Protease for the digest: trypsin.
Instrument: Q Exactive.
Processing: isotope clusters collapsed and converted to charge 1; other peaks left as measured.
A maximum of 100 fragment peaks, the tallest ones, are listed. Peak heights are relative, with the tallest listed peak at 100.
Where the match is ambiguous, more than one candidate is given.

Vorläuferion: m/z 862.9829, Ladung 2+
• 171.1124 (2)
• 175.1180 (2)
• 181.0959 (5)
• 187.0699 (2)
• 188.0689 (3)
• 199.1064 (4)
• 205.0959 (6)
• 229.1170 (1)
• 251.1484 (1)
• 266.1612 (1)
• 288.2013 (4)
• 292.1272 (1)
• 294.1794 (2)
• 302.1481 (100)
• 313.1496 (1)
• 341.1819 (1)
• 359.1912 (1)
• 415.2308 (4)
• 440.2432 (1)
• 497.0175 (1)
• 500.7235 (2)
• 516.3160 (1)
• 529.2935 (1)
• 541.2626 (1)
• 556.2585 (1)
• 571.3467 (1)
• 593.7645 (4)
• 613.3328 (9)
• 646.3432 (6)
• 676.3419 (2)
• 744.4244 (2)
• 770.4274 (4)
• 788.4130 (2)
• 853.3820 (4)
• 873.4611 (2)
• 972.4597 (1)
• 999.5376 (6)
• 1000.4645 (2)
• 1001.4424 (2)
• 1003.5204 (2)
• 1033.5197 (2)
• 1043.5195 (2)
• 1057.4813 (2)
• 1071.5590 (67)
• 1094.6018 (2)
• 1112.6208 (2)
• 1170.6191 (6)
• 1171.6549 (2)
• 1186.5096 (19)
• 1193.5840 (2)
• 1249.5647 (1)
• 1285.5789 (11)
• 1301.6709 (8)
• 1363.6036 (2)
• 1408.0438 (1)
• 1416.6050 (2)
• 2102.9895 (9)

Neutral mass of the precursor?
The neutral mass is 1723.951 Da, from (m/z − 1.00728) × 2.

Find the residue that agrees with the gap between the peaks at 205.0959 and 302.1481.
A residue mass of 97.0528, that of proline (P), matches the observed gap of 97.0522.

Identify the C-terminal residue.
W = tryptophan.

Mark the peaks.
205.0959: y1, 302.1481: y2, 415.2308: y3, 613.3328: y5, 359.1912: b4, 571.3467: b6, 770.4274: b8, 999.5376: b11, 1112.6208: b12, 341.1819: b4-H2O, 1094.6018: b12-H2O

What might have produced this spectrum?
IASSIVAQTAGIPTLPW
Confidence in the match: 99%
Not ruled out: none

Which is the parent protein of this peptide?
Acetyl-CoA carboxylase 1 (ACACA, Q13085), residues 244 to 260.

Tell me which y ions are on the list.
y1, y2, y3 and y5.

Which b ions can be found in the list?
b4, b6, b8, b11 and b12.

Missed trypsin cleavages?
No, none.